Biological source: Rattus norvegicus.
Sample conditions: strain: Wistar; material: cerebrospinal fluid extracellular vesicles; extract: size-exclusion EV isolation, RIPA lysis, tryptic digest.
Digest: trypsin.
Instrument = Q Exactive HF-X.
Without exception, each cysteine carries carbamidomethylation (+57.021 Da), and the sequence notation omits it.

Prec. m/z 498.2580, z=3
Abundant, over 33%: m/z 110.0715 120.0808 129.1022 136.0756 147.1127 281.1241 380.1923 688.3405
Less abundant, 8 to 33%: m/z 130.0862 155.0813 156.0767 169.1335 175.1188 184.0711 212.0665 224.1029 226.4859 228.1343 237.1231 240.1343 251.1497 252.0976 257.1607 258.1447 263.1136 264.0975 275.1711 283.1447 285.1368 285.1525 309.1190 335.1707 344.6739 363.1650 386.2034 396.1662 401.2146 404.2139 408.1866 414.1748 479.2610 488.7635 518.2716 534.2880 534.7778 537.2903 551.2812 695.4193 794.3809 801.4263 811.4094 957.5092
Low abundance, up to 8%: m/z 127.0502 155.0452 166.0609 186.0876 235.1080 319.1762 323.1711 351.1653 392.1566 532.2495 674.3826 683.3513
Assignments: 147.1127 -> y1 +K, 275.1711 -> y2 +Q, 404.2139 -> y3 +E, 551.2812 -> y4 +F, 688.3405 -> y5 +H, 344.6739 -> y5 2+, 801.4263 -> y6 +I, 401.2146 -> y6 2+, 957.5092 -> y8 +GV, 479.2610 -> y8 2+, 155.0452 -> b2 +GD(-h2o), 212.0665 -> b3 +G, 309.1190 -> b4 +P, 408.1866 -> b5 +V, 129.1022 -> y1-H2O, 130.0862 -> y1-NH3, 257.1607 -> y2-H2O, 258.1447 -> y2-NH3, 386.2034 -> y3-H2O, 534.2880 -> y9-H2O 2+, 534.7778 -> y9-NH3 2+, 127.0502 -> a2, 184.0711 -> a3, 281.1241 -> a4, 380.1923 -> a5, 155.0813 -> int GP, 186.0876 -> int QG, 228.1343 -> int VQ, 251.1497 -> int IH, 252.0976 -> int D(-h2o)GP, 285.1368 -> int HF, 351.1653 -> int D(-h2o)GPV, 396.1662 -> int HFE-H2O, 414.1748 -> int HFE, 110.0715 -> imm. H, 120.0808 -> imm. F
Peptide: GD(-h2o)GPVQGVIHFEQK
Match confidence: 85%
Modified residues: dehydration on D2; Intensity explained: 72%; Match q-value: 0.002; Neutral mass: 1491.752 Da; Residues whose order the peaks leave open: G1-D2, G7-V8